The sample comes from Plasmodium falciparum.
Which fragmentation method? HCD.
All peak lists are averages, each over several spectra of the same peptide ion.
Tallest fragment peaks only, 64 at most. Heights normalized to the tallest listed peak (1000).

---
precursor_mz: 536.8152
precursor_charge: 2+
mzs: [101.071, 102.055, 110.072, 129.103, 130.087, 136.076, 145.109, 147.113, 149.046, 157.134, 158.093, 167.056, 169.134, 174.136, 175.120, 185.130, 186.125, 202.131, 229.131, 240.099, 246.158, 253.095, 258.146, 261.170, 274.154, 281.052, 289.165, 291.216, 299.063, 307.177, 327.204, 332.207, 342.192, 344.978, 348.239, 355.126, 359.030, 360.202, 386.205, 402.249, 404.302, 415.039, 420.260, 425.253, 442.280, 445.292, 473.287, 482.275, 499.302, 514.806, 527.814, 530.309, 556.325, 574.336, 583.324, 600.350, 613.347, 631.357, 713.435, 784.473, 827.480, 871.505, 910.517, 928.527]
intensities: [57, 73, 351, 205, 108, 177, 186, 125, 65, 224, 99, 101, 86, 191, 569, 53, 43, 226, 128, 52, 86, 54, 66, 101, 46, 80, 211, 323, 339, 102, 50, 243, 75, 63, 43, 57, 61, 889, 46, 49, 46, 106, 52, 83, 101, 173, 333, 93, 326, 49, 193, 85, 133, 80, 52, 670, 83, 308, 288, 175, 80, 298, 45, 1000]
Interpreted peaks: {"y1": 175.120, "y2": 246.158, "y4": 442.280, "y5": 499.302, "y6": 600.350, "y7": 713.435, "y8": 784.473, "y9": 871.505, "b1": 202.131, "b2": 289.165, "b3": 360.202, "b4": 473.287, "b5": 574.336, "b6": 631.357, "b8": 827.480, "y1-NH3": 158.093, "y2-NH3": 229.131, "y4-NH3": 425.253, "y5-NH3": 482.275, "y6-NH3": 583.324, "b3-H2O": 342.192, "b5-H2O": 556.325, "b6-H2O": 613.347, "a1": 174.136, "a2": 261.170, "a3": 332.207, "a4": 445.292, "precursor-H2O²⁺": 527.814, "int AI-CO": 157.134, "int AI": 185.130, "intact tag": 145.109}
Best candidate: [iTRAQ4plex]-GSAITGPVAR
Confidence: 0.99
Mods: an iTRAQ 4-plex tag on the N-terminus; Formula: C43[13C]3H81N14[15N]O14; Bond coverage: 8 of 9; Order taken from the database: P7-V8